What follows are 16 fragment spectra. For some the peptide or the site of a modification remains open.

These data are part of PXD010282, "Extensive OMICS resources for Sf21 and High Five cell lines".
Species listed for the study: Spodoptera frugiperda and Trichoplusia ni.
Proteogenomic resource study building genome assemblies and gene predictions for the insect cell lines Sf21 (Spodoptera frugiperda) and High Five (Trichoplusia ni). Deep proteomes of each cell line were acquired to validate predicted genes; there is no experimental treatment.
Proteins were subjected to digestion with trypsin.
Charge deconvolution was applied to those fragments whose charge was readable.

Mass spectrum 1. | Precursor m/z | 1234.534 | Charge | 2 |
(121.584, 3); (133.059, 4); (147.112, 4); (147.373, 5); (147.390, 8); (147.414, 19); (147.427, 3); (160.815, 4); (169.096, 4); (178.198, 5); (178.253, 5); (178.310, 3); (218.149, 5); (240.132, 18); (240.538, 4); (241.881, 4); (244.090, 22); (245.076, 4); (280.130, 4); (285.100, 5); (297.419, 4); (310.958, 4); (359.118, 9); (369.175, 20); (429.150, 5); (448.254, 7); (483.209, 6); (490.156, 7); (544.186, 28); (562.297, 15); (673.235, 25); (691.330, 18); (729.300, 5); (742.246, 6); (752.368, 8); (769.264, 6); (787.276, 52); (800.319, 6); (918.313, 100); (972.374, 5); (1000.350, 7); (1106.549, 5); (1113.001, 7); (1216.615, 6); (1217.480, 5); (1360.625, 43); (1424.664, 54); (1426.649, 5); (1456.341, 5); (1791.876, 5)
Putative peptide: DQPAAEGSSEAPQN[Deamidated]M[Oxidation]WSEEFIK
Probability correct: 25%
Lower-ranked matches: DQPAAEGSSEAPQ[Deamidated]NM[Oxidation]WSEEFIK - 5%; DQPAAEGSSEAPQNM[Oxidation]WSEEFIK isolated at M+1 - 5%
The 1 Da shift has two readings: isotope or deamidation.
Observed mass: 2467.053 Da
Interpreted peaks under the best match: 147.11 [y1+] | 752.37 [y6+] | 1113.00 [y20++] | 244.09 [b2+] | 483.21 [b5+] | 972.37 [b10+]

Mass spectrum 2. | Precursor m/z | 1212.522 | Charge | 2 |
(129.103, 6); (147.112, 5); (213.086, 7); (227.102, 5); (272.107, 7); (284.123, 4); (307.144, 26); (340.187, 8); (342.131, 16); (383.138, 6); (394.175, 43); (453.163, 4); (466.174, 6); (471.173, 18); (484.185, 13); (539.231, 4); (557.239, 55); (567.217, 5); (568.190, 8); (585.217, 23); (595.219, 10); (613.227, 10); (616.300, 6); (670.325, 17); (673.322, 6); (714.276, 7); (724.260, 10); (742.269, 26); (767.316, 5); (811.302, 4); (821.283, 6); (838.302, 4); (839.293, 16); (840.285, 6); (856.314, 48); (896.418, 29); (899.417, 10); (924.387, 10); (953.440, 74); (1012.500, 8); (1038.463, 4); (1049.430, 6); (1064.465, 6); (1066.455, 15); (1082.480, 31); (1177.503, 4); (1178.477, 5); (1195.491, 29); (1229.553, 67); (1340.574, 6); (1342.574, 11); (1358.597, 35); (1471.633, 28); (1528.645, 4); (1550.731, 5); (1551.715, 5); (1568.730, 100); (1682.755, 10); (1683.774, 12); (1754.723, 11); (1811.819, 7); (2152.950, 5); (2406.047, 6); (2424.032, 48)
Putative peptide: C[Pyro-carbamidomethyl]KPDEENPLEFEGPEIYSC[Carbamidomethyl]K
Probability correct: 75%
Observed mass: 2423.029 Da
Interpreted peaks: 147.11 [y1+] | 307.14 [y2+] | 394.18 [y3+] | 557.24 [y4+] | 670.33 [y5+] | 896.42 [y7+] | 953.44 [y8+] | 1082.48 [y9+] | 1229.55 [y10+] | 1358.60 [y11+] | 1568.73 [y13+] | 1682.76 [y14+] | 1811.82 [y15+] | 2152.95 [y18+] | 272.11 [b2+] | 484.19 [b4+] | 613.23 [b5+] | 742.27 [b6+] | 856.31 [b7+] | 1066.46 [b9+] | 1195.49 [b10+] | 1342.57 [b11+] | 1528.65 [b13+] | 1754.72 [b15+] | 129.10 [y1-H2O+] | 539.23 [y4-H2O+] | 1064.47 [y9-H2O+] | 1340.57 [y11-H2O+] | 1550.73 [y13-H2O+] | 1551.72 [y13-NH3+] | 466.17 [b4-H2O+] | 595.22 [b5-H2O+] | 724.26 [b6-H2O+] | 838.30 [b7-H2O+] | 839.29 [b7-NH3+] | 1049.43 [b9-NH3+] | 1178.48 [b10-NH3+] | 714.28 [a6+] | 1038.46 [a9+] | 2424.03 [prec+] | 213.09 [PD internal] | 227.10 [PE internal] | 284.12 [EGP internal] | 340.19 [PLE internal] | 342.13 [PDE internal] | 471.17 [PDEE internal] | 585.22 [PDEEN internal] | 616.30 [PLEFE internal] | 673.32 [PLEFEG internal]

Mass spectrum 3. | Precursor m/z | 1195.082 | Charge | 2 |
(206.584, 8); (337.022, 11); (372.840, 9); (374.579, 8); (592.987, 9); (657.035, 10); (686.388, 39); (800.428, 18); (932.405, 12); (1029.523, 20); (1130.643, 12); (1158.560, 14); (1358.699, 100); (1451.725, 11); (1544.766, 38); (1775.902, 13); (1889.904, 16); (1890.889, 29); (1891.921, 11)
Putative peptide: GPSGTVDTESVSLETQNPLTAER isolated at M+1
Probability correct: 90%
PTMs: none; Matched intensity: 63%; From protein: COMM domain-containing protein 4 isoform X1 (LOC113499248, A0A7E5W4B3); Protein positions: 135-157; Observed mass: 2388.149 Da (M+1 peak)
Interpreted peaks: 686.39 [y6+] | 800.43 [y7+] | 1029.52 [y9+] | 1158.56 [y10+] | 1358.70 [y12+] | 1544.77 [y14+] | 1889.90 [y17+]

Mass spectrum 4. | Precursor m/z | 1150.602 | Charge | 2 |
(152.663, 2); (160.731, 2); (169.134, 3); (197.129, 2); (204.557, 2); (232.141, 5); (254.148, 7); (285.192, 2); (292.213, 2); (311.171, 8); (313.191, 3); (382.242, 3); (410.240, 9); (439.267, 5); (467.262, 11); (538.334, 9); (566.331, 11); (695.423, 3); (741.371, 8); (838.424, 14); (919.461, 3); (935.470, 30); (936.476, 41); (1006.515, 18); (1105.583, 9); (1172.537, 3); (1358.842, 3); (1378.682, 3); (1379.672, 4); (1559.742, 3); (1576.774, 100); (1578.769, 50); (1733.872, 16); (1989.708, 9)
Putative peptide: GVPVGGVGVPTGTDVAPPPPWEGR isolated at M+2
Probability correct: 99%
PTMs: none; Matched intensity: 75%; Observed mass: 2299.189 Da (M+2 peak)
Interpreted peaks: 232.14 [y2+] | 741.37 [y6+] | 838.42 [y7+] | 935.47 [y8+] | 1006.52 [y9+] | 1105.58 [y10+] | 1378.68 [y13+] | 1576.77 [y15+] | 254.15 [b3+] | 410.24 [b5+] | 467.26 [b6+] | 566.33 [b7+] | 1559.74 [y15-NH3+] | 936.48 [y19-NH3++] | 382.24 [a5+] | 439.27 [a6+] | 538.33 [a7+] | 169.13 [VP-CO internal] | 197.13 [VP internal] | 311.17 [PVGG internal]

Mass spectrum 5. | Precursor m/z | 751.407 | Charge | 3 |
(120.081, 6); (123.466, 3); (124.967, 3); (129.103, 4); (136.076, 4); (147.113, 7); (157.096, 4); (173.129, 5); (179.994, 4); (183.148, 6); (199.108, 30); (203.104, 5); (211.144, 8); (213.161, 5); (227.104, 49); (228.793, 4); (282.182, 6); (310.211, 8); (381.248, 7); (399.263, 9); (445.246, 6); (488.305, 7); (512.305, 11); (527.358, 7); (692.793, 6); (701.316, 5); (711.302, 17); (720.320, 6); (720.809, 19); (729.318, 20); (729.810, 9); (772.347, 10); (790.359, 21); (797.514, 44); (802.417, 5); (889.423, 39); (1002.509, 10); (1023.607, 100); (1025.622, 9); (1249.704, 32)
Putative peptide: TTNKEDTVLPEPEPIVVLEK isolated at M+1
Probability correct: 90%
PTMs: none; Matched intensity: 73%; From protein: Uncharacterized protein LOC113502899 isoform X1 (LOC113502899, A0A7E5WI57); Protein positions: 2198-2217; Observed mass: 2251.199 Da (M+1 peak)
Interpreted peaks: 147.11 [y1+] | 488.31 [y4+] | 797.51 [y7+] | 399.26 [y7++] | 1023.61 [y9+] | 512.31 [y9++] | 1249.70 [y11+] | 203.10 [b2+] | 445.25 [b4+] | 790.36 [b7+] | 889.42 [b8+] | 1002.51 [b9+] | 129.10 [y1-H2O+] | 772.35 [b7-H2O+] | 183.15 [LP-CO internal] | 199.11 [PE-CO internal] | 211.14 [LP internal] | 213.16 [VL internal] | 227.10 [PE internal] | 310.21 [VLP internal]

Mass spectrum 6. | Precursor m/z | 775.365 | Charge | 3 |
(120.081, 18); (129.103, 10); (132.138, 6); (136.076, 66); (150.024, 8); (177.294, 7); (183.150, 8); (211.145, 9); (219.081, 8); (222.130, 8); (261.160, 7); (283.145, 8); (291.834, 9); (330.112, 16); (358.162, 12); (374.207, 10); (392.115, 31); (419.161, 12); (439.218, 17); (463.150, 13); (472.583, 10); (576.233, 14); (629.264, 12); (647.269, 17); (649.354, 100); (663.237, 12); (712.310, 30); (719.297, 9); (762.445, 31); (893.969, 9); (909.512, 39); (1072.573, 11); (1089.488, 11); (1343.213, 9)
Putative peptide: EKTEC[Carbamidomethyl]APTN[Deamidated]GYYFLPLYEK
Probability correct: 90%
PTMs: carbamidomethylation on C5 and deamidation on N9; Matched intensity: 58%; Observed mass: 2323.073 Da
Interpreted peaks: 439.22 [y3+] | 649.35 [y5+] | 762.45 [y6+] | 909.51 [y7+] | 1072.57 [y8+] | 719.30 [b6+] | 1089.49 [b18++] | 129.10 [y1-H2O+] | 183.15 [LP-CO internal] | 211.15 [LP internal] | 261.16 [FL internal] | 374.21 [PLY internal] | 120.08 [imm F] | 136.08 [imm Y]

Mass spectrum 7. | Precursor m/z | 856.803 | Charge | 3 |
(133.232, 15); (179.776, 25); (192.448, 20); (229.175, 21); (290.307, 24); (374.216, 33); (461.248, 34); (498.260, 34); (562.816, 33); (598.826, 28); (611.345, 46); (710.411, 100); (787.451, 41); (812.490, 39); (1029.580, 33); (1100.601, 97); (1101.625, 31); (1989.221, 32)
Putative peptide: LTRPLSAEQQAATVAELVQVSAQR isolated at M+2
Probability correct: 90%
PTMs: none; Matched intensity: 44%; Observed mass: 2567.387 Da (M+2 peak)
Interpreted peaks: 374.22 [y3+] | 461.25 [y4+] | 787.45 [y7+] | 1029.58 [y9+] | 1100.60 [y10+] | 562.82 [b10++] | 498.26 [PLSAE internal]

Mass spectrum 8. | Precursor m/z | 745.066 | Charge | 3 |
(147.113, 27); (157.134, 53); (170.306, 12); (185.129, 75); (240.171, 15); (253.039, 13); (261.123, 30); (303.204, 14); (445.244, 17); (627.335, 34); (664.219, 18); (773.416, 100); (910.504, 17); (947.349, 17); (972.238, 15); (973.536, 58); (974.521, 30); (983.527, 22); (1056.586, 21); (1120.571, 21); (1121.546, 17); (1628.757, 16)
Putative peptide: ALTPETSLVSIM[Oxidation]TVNNEIGVK isolated at M+1
Probability correct: 90%
PTMs: oxidation on M12; Matched intensity: 60%; From protein: cysteine desulfurase (LOC113493504, A0A7E5VG99); Protein positions: 191-211; Observed mass: 2232.176 Da (M+1 peak)
Interpreted peaks: 147.11 [y1+] | 303.20 [y3+] | 773.42 [y7+] | 973.54 [y9+] | 1120.57 [y10+] | 185.13 [b2+] | 157.13 [a2+] | 627.34 [PETSLV internal]

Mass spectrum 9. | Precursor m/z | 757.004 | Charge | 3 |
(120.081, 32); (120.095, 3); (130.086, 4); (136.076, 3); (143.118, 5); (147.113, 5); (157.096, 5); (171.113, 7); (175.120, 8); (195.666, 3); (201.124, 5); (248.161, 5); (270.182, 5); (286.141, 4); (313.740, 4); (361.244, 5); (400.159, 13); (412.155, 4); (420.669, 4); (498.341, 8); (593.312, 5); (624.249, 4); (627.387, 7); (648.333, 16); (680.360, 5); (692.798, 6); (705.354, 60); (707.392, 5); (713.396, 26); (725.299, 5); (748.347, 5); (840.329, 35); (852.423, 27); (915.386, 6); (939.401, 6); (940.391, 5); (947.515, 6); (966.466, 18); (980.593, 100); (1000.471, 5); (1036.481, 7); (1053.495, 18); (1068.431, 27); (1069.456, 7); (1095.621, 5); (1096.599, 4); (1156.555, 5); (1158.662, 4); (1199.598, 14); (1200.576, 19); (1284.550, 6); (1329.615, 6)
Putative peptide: HFDPNNDVEFSNFGGSLSER isolated at M+1
Probability correct: 99%
PTMs: none; Matched intensity: 52%; From protein: Uncharacterized protein LOC113497022 (LOC113497022, A0A7E5VV90); Protein positions: 201-220; Observed mass: 2267.990 Da (M+1 peak)
Interpreted peaks: 175.12 [y1+] | 648.33 [y6+] | 705.35 [y7+] | 852.42 [y8+] | 966.47 [y9+] | 1053.50 [y10+] | 1200.58 [y11+] | 1329.62 [y12+] | 400.16 [b3+] | 725.30 [b6+] | 840.33 [b7+] | 420.67 [b7++] | 939.40 [b8+] | 1068.43 [b9+] | 1036.48 [y10-NH3+] | 412.16 [b7-NH3++] | 1284.55 [b11-H2O+] | 201.12 [SL internal] | 120.08 [imm F]

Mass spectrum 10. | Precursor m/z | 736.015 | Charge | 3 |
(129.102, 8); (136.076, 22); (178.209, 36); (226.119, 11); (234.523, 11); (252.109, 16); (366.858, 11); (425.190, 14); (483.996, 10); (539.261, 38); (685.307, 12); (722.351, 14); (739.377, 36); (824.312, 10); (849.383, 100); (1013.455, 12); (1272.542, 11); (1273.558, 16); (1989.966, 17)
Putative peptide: VTPQNQAPPPYYPSSGMENK isolated at M+1
Probability correct: 60%
Observed mass: 2205.023 Da (M+1 peak)
Interpreted peaks: 849.38 [y8+] | 425.19 [y8++] | 1272.54 [y11+] | 685.31 [y12++] | 739.38 [b7+] | 129.10 [y1-H2O+] | 722.35 [b7-NH3+] | 226.12 [PQ internal] | 136.08 [imm Y]

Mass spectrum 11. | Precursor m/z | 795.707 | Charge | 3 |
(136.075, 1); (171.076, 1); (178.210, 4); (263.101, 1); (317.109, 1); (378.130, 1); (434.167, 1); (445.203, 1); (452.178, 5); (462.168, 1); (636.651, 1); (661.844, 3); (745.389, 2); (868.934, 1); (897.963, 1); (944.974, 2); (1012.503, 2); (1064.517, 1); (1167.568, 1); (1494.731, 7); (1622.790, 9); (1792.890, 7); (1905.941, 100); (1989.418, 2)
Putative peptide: GSDGYP[Oxidation]GLQGDRGPP[Oxidation]GPP[Oxidation]GLTGER
Probability correct: 35%
Observed mass: 2384.099 Da
Interpreted peaks: 745.39 [y7+] | 1012.50 [y10+] | 661.84 [y13++] | 1494.73 [y15+] | 1622.79 [y16+] | 1792.89 [y18+] | 1905.94 [y19+] | 317.11 [b4+] | 445.20 [y4-NH3+] | 171.08 [P[Oxidation]G internal] | 136.08 [imm Y]

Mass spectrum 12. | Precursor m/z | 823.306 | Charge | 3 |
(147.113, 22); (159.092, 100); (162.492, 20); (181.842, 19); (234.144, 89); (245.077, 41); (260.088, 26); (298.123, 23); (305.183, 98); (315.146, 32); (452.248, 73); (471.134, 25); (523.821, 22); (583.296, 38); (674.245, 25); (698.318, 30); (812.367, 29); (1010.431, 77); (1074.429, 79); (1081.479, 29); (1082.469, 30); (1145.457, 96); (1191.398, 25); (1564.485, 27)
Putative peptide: WQDEDESGDEMADM[Oxidation]NDMFASK isolated at M+1
Probability correct: 99%
PTMs: oxidation on M14; Matched intensity: 84%; From protein: Uncharacterized protein CG16817-like (LOC113492686, A0A7E5VCR1); Protein positions: 112-132; Observed mass: 2466.896 Da (M+1 peak)
Interpreted peaks: 147.11 [y1+] | 234.14 [y2+] | 305.18 [y3+] | 452.25 [y4+] | 583.30 [y5+] | 698.32 [y6+] | 812.37 [y7+] | 1074.43 [y9+] | 1145.46 [y10+] | 315.15 [b2+] | 674.25 [b5+] | 1191.40 [b10+] | 1010.43 [y9-CH4SO+] | 298.12 [b2-NH3+] | 245.08 [DE internal] | 260.09 [SGD internal] | 159.09 [imm W]

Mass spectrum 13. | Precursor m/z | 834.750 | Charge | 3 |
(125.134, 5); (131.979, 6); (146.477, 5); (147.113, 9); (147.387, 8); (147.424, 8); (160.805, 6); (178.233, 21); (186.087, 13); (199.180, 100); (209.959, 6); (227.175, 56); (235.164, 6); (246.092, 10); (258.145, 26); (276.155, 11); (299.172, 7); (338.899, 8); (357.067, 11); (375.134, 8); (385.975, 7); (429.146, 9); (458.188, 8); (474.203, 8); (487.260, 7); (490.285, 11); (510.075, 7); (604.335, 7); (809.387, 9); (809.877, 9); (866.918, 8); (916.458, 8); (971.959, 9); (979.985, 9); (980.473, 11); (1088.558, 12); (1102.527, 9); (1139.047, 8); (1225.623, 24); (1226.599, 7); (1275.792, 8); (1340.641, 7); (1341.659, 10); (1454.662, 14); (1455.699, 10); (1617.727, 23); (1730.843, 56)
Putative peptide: LLANMEVLYNDHNEQLNTLEK isolated at M+1
Probability correct: 99%
PTMs: none; Matched intensity: 67%; Observed mass: 2501.228 Da (M+1 peak)
Interpreted peaks: 147.11 [y1+] | 276.16 [y2+] | 490.29 [y4+] | 604.34 [y5+] | 1088.56 [y9+] | 1225.62 [y10+] | 1340.64 [y11+] | 1454.66 [y12+] | 1617.73 [y13+] | 809.39 [y13++] | 1730.84 [y14+] | 979.99 [y16++] | 1102.53 [y18++] | 227.18 [b2+] | 258.15 [y2-H2O+] | 199.18 [a2+] | 186.09 [AN internal] | 246.09 [NM internal] | 299.17 [LAN internal] | 375.13 [NME internal] | 474.20 [NMEV internal]

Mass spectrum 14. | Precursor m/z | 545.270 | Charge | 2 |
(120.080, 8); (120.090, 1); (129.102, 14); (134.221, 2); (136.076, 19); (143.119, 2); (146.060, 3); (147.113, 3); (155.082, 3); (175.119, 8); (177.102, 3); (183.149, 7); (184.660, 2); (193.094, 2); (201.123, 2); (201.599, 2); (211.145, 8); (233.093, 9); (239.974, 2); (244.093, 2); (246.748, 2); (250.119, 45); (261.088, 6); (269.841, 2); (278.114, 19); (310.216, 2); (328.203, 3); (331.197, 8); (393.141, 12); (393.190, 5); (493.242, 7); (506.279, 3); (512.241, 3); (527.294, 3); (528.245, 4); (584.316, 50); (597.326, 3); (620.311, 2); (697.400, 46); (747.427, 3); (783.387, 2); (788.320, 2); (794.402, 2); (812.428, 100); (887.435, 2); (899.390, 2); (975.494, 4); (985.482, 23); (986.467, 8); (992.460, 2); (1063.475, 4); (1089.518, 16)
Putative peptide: NYDLGN[Ammonia-loss]GVVR
Probability correct: 70%
Observed mass: 1088.525 Da
Interpreted peaks: 175.12 [y1+] | 527.29 [y5+] | 584.32 [y6+] | 697.40 [y7+] | 812.43 [y8+] | 975.49 [y9+] | 278.11 [b2+] | 393.14 [b3+] | 261.09 [b2-NH3+] | 250.12 [a2+] | 136.08 [imm Y]

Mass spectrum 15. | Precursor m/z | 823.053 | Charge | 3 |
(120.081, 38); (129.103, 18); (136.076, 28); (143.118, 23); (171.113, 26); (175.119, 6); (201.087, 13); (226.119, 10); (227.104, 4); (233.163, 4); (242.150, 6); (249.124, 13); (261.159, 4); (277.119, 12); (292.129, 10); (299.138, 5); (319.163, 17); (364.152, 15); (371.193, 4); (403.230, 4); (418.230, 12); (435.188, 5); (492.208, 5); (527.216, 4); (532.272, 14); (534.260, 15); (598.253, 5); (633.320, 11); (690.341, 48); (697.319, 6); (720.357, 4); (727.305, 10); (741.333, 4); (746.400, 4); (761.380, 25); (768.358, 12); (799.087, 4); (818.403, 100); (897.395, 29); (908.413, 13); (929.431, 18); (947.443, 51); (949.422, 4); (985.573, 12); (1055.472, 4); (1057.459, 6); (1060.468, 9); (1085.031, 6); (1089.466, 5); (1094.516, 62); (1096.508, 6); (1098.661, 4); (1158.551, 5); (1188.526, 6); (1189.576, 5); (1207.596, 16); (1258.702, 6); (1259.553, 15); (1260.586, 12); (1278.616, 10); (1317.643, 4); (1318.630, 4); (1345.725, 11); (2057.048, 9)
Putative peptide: AVAEYYAEYQALFEGAGTNVGDK isolated at M+1
Probability correct: 99%
PTMs: none; Matched intensity: 79%; Observed mass: 2466.137 Da (M+1 peak)
Interpreted peaks: 319.16 [y3+] | 418.23 [y4+] | 532.27 [y5+] | 633.32 [y6+] | 690.34 [y7+] | 761.38 [y8+] | 818.40 [y9+] | 947.44 [y10+] | 1094.52 [y11+] | 1207.60 [y12+] | 171.11 [b2+] | 242.15 [b3+] | 371.19 [b4+] | 534.26 [b5+] | 697.32 [b6+] | 768.36 [b7+] | 897.40 [b8+] | 1060.47 [b9+] | 1188.53 [b10+] | 1259.55 [b11+] | 129.10 [y1-H2O+] | 929.43 [y10-H2O+] | 1189.58 [y12-H2O+] | 143.12 [a2+] | 201.09 [AE internal] | 233.16 [LF-CO internal] | 249.12 [FE-CO internal] | 261.16 [LF internal] | 277.12 [FE internal] | 292.13 [YQ internal] | 364.15 [AEY internal] | 492.21 [AEYQ internal] | 527.22 [AEYY internal] | 120.08 [imm F] | 136.08 [imm Y]

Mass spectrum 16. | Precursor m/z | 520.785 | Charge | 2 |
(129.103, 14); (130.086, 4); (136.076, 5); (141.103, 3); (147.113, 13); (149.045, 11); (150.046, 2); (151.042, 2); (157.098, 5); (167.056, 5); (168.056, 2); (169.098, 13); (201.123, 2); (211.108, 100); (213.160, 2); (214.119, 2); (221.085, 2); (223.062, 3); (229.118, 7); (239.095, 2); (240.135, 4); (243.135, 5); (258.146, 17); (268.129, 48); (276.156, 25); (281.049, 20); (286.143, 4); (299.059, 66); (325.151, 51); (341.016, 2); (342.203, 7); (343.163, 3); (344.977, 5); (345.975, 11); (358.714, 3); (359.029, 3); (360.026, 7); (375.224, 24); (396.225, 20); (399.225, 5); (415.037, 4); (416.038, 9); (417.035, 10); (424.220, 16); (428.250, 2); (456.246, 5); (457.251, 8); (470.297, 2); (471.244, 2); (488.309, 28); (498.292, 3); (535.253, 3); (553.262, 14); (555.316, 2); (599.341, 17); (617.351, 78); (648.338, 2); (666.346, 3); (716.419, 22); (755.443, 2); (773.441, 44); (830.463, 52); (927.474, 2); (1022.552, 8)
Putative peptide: LN[Ammonia-loss]GGVELVEK
Probability correct: 75%
Observed mass: 1039.555 Da
Interpreted peaks: 147.11 [y1+] | 276.16 [y2+] | 375.22 [y3+] | 488.31 [y4+] | 617.35 [y5+] | 716.42 [y6+] | 358.71 [y6++] | 773.44 [y7+] | 830.46 [y8+] | 927.47 [y9+] | 211.11 [b2+] | 268.13 [b3+] | 325.15 [b4+] | 424.22 [b5+] | 553.26 [b6+] | 666.35 [b7+] | 129.10 [y1-H2O+] | 130.09 [y1-NH3+] | 258.15 [y2-H2O+] | 470.30 [y4-H2O+] | 599.34 [y5-H2O+] | 535.25 [b6-H2O+] | 648.34 [b7-H2O+] | 240.14 [a3+] | 396.23 [a5+] | 157.10 [GV internal] | 201.12 [VE-CO internal] | 213.16 [LV internal] | 214.12 [GGV internal] | 229.12 [VE internal] | 243.14 [EL internal] | 286.14 [GVE internal] | 342.20 [VEL internal] | 343.16 [GGVE internal] | 399.23 [GVEL internal] | 471.24 [ELVE internal]